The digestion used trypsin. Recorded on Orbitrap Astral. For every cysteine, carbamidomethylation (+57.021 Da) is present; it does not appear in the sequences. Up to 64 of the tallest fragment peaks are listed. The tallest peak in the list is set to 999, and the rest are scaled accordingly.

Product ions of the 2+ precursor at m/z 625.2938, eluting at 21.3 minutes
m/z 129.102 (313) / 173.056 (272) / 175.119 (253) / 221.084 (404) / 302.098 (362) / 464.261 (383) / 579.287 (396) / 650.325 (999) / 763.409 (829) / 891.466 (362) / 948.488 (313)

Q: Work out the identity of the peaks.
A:
175.119 y1
464.261 y4
579.287 y5
650.325 y6
763.409 y7
891.466 y8
948.488 y9
173.056 b2
302.098 b3

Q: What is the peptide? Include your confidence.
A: GDEGQLADFAAR
P(correct): 0.99
Close rivals: nothing close

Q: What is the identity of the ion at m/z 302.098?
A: It is b3 at m/z 302.098: the first 3 residues (GDE), charge 1+.

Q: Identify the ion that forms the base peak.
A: For m/z 650.325, the assignment is y6: the last 6 residues (ADFAAR), charge 1+.